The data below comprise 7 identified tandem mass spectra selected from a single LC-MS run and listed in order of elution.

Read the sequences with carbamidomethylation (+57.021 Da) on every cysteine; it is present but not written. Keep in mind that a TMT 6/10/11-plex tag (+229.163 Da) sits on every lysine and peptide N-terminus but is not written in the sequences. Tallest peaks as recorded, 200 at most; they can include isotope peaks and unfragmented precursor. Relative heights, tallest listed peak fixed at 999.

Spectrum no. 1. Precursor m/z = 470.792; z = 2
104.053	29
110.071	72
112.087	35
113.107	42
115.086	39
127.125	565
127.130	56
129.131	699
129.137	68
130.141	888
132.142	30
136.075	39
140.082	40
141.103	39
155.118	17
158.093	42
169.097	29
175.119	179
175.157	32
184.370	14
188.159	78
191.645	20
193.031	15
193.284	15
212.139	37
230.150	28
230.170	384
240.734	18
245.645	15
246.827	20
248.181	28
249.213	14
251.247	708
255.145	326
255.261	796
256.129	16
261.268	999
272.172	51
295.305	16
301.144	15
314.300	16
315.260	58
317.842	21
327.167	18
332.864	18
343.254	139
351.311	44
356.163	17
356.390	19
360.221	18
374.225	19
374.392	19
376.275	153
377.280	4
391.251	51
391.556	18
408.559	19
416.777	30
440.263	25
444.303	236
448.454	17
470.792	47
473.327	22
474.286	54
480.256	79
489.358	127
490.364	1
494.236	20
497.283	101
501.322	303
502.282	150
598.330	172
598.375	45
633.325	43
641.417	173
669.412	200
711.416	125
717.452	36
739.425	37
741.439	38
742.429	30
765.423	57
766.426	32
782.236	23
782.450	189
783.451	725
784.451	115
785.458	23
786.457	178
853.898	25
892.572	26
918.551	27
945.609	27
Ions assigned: {"112.09": "Imm-R-NH3", "127.13": "reporter ion", "127.13": "reporter ion", "129.13": "reporter ion", "129.14": "reporter ion", "130.14": "reporter ion", "158.09": "y_1-NH3", "175.12": "y_1", "230.17": "whole tag", "255.15": "y_2-NH3", "256.13": "internal TGP", "272.17": "y_2", "315.26": "a_1", "327.17": "internal TGPA", "343.25": "b_1", "440.26": "y_4", "444.30": "b_2", "470.79": "prec 2+", "473.33": "a_3", "480.26": "y_5-NH3", "497.28": "y_5", "501.32": "b_3", "598.33": "y_6", "598.38": "b_4", "641.42": "a_5", "669.41": "b_5"}
Putative peptide: LTGPAPR, very high
Elemental formula: C39[13C]4H74N11[15N]O11
From protein: Uncharacterized protein (MGAL_10B087036, A0A8B6GMT0)
Precursor neutral mass: 939.569 Da

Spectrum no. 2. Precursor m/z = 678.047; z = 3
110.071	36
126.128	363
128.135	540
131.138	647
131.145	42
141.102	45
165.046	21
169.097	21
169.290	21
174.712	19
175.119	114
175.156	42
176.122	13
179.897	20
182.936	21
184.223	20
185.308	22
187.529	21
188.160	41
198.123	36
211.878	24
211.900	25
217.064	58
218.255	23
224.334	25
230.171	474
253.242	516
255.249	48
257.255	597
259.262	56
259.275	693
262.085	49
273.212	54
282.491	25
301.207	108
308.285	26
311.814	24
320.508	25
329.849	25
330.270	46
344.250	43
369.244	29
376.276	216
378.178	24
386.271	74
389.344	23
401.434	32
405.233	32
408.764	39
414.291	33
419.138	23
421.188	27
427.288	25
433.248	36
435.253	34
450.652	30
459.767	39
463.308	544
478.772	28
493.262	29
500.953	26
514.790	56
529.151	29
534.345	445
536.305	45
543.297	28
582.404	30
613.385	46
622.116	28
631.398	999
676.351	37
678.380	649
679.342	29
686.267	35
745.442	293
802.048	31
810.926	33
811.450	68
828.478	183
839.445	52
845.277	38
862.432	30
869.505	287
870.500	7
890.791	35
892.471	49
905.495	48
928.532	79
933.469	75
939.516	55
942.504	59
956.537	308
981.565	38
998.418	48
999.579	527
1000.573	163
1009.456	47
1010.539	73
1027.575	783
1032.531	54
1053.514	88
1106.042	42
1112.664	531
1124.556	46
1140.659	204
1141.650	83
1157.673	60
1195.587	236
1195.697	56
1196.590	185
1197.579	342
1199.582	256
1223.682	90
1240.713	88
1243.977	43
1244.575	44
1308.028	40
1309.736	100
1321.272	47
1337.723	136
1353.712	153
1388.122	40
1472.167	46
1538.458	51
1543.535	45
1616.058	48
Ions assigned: {"126.13": "reporter ion", "128.14": "reporter ion", "131.14": "reporter ion", "131.15": "reporter ion", "230.17": "whole tag", "376.28": "y_1", "386.27": "b_1", "435.25": "b_6 2+", "463.31": "y_2", "478.77": "b_7 2+", "534.35": "y_3", "613.39": "y_4-H2O", "631.40": "y_4", "745.44": "y_5", "828.48": "y_6-CH4SO", "869.51": "b_6", "870.50": "b_6 iso1", "892.47": "y_6", "939.52": "b_7-NH3", "956.54": "b_7", "999.58": "a_8", "1010.54": "b_8-NH3", "1027.58": "b_8", "1112.66": "a_9", "1140.66": "b_9"}
Putative peptide: RPISADSAIM(ox)NPASK, very high
Elemental formula: C81[13C]8H152N22[15N]2O27S
From protein: Clathrin heavy chain (MGAL_10B026917, A0A8B6GYC9)
Precursor neutral mass: 2031.119 Da

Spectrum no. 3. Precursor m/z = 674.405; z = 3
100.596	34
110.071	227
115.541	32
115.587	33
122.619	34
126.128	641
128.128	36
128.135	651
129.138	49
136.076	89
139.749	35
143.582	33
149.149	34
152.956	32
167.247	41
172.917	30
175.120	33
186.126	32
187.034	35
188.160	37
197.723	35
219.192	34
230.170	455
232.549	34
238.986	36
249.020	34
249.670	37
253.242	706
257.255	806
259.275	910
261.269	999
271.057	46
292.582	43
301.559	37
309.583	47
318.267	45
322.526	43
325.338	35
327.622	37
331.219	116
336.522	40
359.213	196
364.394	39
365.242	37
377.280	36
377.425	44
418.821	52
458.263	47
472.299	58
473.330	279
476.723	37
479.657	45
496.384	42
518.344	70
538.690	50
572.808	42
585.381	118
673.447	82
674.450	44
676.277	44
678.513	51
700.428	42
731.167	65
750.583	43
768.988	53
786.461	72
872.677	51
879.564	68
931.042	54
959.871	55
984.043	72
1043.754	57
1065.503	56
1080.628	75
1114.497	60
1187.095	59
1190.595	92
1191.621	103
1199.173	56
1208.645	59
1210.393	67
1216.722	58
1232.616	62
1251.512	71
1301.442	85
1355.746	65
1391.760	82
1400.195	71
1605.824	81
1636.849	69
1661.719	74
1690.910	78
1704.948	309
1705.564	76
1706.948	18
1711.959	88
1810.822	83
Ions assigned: {"126.13": "reporter ion", "128.13": "reporter ion", "128.14": "reporter ion", "129.14": "reporter ion", "136.08": "Imm-Y", "230.17": "whole tag", "331.22": "a_1", "359.21": "b_1", "472.30": "b_2", "473.33": "y_2", "585.38": "b_3", "786.46": "b_5", "1191.62": "b_8"}
Putative peptide: ELINSYNQKPK, high
Elemental formula: C83[13C]12H156N19[15N]3O25
From protein: Enoyl-[acyl-carrier-protein] reductase, mitochondrial (MGAL_10B024490, A0A8B6ETE7)
Precursor neutral mass: 2020.193 Da

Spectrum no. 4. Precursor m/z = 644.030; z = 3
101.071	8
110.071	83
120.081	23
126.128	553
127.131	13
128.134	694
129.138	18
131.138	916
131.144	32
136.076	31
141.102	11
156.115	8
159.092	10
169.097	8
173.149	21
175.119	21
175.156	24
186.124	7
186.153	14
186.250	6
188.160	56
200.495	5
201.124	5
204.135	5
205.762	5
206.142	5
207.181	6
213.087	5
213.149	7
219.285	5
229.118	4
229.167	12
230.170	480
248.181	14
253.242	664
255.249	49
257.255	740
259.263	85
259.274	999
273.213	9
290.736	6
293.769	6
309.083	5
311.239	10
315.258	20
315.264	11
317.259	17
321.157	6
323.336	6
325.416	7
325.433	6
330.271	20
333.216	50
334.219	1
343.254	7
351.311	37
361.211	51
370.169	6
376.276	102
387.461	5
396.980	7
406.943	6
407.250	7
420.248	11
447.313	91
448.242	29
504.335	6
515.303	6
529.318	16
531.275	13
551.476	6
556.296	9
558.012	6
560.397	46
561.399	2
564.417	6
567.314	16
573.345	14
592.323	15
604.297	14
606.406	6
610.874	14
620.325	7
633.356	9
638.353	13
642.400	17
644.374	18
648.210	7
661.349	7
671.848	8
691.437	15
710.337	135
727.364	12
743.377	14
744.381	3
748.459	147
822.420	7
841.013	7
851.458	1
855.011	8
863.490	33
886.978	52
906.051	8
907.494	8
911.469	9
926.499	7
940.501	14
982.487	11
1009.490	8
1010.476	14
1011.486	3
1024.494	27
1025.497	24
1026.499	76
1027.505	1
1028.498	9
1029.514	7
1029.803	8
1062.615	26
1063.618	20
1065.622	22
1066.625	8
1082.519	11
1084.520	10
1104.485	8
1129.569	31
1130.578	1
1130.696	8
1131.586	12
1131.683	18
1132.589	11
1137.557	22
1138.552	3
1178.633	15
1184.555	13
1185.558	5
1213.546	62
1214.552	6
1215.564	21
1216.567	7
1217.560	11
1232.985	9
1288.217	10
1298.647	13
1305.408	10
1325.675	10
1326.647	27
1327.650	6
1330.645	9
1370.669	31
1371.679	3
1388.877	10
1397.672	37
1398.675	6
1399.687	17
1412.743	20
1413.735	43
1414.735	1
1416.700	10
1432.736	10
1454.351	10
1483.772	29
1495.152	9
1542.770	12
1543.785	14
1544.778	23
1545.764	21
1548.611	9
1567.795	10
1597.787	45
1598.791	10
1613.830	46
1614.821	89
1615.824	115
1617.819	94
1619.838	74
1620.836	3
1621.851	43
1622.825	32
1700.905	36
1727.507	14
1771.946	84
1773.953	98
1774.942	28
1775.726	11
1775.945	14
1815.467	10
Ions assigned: {"120.08": "Imm-F", "126.13": "reporter ion", "127.13": "reporter ion", "128.13": "reporter ion", "129.14": "reporter ion", "131.14": "reporter ion", "131.14": "reporter ion", "230.17": "whole tag", "333.22": "a_1", "334.22": "a_1 iso1", "361.21": "b_1", "376.28": "y_1", "420.25": "a_2", "447.31": "y_2", "448.24": "b_2", "560.40": "y_3", "561.40": "y_3 iso1", "567.31": "a_3", "610.87": "y_7 2+", "620.33": "b_7 2+", "638.35": "prec-NH3 3+", "691.44": "y_4", "710.34": "b_4", "748.46": "y_5", "863.49": "y_6", "1483.77": "b_9"}
Putative peptide: MSFDKDGMIAK, high
Elemental formula: C77[13C]12H147N16[15N]3O23S2
From protein: Transaldolase (MGAL_10B014335, A0A8B6FQW6)
Precursor neutral mass: 1929.068 Da

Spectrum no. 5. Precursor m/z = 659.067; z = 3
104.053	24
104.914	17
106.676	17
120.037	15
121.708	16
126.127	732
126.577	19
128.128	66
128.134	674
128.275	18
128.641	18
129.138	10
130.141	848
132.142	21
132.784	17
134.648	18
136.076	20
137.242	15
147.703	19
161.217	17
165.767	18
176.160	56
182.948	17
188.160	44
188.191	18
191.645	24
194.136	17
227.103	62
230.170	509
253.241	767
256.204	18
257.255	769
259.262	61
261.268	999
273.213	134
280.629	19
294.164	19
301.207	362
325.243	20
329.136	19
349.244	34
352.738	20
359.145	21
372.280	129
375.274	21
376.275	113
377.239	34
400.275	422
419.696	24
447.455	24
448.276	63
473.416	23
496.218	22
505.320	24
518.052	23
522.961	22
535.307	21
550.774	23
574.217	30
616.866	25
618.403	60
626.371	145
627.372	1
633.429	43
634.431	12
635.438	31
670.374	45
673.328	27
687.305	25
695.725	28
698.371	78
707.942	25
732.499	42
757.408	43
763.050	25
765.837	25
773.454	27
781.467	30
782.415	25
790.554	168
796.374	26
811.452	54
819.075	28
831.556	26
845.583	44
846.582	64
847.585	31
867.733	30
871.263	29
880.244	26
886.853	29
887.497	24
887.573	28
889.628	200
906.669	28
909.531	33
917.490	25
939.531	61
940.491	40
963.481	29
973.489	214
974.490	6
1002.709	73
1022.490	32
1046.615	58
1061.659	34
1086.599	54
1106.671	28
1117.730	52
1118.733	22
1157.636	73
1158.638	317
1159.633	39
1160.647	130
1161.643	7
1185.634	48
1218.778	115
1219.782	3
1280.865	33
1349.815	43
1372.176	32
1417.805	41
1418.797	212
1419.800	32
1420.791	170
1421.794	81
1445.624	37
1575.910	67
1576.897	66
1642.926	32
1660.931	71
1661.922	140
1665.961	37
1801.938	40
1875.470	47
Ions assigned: {"104.05": "Imm-M", "126.13": "reporter ion", "128.13": "reporter ion", "128.13": "reporter ion", "129.14": "reporter ion", "130.14": "reporter ion", "230.17": "whole tag", "273.21": "a_1", "301.21": "b_1", "372.28": "a_2", "376.28": "y_1", "400.28": "b_2", "574.22": "internal PEMTD", "626.37": "b_4", "627.37": "b_4 iso1", "687.31": "internal PEMTDI", "757.41": "b_5", "790.55": "y_3", "889.63": "y_4", "973.49": "b_7", "974.49": "b_7 iso1", "1002.71": "y_5", "1117.73": "y_6", "1118.73": "y_6 iso1", "1157.64": "a_9", "1185.63": "b_9", "1218.78": "y_7", "1219.78": "y_7 iso1", "1349.82": "y_8", "1575.91": "y_10"}
Putative peptide: AVPEMTDIVGKK, very high
Elemental formula: C80[13C]12H158N17[15N]3O24S
From protein: Electron transfer flavoprotein subunit alpha (MGAL_10B018844, A0A8B6GN87)
Precursor neutral mass: 1974.179 Da

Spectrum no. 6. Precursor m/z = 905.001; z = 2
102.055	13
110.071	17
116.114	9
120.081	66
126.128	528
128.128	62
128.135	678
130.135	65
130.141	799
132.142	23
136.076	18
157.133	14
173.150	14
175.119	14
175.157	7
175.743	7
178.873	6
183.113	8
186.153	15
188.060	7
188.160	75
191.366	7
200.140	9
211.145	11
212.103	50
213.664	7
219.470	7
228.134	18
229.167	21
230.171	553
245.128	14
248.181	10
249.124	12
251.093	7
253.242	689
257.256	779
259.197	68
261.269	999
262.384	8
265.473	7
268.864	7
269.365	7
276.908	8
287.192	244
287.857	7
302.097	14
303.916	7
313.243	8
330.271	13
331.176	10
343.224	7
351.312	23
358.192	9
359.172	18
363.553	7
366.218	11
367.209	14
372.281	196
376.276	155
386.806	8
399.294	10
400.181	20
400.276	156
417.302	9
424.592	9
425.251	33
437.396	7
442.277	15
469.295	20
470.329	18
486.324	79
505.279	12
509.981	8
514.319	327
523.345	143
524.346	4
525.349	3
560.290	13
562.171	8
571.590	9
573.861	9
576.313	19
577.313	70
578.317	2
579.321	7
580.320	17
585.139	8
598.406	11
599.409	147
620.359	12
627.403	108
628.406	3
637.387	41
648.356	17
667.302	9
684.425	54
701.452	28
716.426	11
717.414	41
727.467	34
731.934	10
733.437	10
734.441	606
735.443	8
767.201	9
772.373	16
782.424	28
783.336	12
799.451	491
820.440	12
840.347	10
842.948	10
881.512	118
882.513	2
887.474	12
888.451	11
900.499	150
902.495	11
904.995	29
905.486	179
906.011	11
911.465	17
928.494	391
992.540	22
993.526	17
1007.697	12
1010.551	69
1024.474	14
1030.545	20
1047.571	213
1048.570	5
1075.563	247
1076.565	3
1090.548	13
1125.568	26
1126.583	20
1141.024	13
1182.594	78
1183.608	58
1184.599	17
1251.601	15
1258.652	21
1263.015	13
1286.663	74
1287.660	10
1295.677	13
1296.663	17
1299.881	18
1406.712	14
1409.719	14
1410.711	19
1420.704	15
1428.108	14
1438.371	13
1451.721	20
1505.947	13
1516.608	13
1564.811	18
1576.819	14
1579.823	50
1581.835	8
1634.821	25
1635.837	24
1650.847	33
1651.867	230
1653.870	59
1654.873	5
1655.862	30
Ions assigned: {"102.06": "Imm-E", "120.08": "Imm-F", "126.13": "reporter ion", "128.13": "reporter ion", "128.14": "reporter ion", "130.14": "reporter ion", "130.14": "reporter ion", "200.14": "internal IN-CO", "212.10": "internal PN", "228.13": "internal IN", "230.17": "whole tag", "245.13": "internal FP", "259.20": "a_1", "287.19": "b_1", "302.10": "internal GDE", "359.17": "internal FPN", "372.28": "a_2", "376.28": "y_1", "400.18": "internal NLGD", "400.28": "b_2", "486.32": "a_3", "514.32": "b_3", "523.35": "y_2", "524.35": "y_2 iso1", "525.35": "y_2 iso2", "599.41": "a_4", "620.36": "y_3-NH3", "627.40": "b_4", "628.41": "b_4 iso1", "637.39": "y_3", "684.43": "b_5", "716.43": "y_4-H2O", "717.41": "y_4-NH3", "734.44": "y_4", "735.44": "y_4 iso1", "782.42": "b_6-NH3", "799.45": "b_6", "881.51": "y_5", "882.51": "y_5 iso1", "900.50": "a_7", "911.47": "b_7-NH3", "928.49": "b_7", "992.54": "y_6-H2O", "993.53": "y_6-NH3", "1010.55": "y_6", "1047.57": "a_8", "1048.57": "a_8 iso1", "1075.56": "b_8", "1076.57": "b_8 iso1", "1182.59": "y_8", "1286.66": "b_10", "1287.66": "b_10 iso1", "1295.68": "y_9", "1409.72": "y_10", "1410.71": "y_10 iso1"}
Putative peptide: GINLGDEFPNFK, very high
Elemental formula: C78[13C]8H131N17[15N]2O23
From protein: Peroxiredoxin 6, 1-Cys peroxiredoxin (MGAL_10B004040, A0A8B6FA66)
Precursor neutral mass: 1807.987 Da

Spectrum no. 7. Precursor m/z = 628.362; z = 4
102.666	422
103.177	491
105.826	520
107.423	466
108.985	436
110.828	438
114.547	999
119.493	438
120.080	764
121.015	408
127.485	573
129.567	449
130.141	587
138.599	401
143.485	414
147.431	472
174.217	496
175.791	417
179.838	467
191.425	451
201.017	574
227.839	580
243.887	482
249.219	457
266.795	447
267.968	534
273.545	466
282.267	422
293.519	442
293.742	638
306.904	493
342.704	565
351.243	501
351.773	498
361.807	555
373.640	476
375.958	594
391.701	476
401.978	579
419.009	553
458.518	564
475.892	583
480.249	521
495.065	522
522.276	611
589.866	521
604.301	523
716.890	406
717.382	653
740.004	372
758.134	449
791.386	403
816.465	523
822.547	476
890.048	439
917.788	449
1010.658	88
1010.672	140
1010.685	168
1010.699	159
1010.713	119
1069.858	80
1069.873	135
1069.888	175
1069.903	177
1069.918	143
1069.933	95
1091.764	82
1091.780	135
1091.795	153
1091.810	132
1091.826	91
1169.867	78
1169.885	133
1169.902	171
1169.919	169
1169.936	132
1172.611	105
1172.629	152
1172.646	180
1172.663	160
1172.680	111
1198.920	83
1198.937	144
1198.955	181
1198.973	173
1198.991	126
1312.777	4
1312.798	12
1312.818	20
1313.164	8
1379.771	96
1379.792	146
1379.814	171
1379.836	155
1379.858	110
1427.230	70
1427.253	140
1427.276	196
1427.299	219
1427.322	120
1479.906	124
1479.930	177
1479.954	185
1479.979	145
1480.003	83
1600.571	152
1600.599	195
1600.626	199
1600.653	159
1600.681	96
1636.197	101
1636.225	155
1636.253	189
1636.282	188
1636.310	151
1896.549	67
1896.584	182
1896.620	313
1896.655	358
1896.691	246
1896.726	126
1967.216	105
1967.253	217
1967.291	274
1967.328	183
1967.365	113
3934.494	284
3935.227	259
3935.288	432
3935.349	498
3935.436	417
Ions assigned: {"120.08": "Imm-F", "130.14": "reporter ion", "522.28": "b_2", "604.30": "y_5", "717.38": "y_6", "816.47": "y_7"}
Putative peptide: YEVLKDLDLFVLDNSIR, high
Elemental formula: C110[13C]8H190N24[15N]2O33
From protein: EF-hand domain-containing protein (MGAL_10B074860, A0A8B6GHU1)
Precursor neutral mass: 2509.419 Da

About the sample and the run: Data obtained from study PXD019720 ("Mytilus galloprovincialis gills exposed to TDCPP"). The biological source of the sample is Mytilus galloprovincialis. The sample was digested using trypsin. Instrument = LTQ Orbitrap Elite.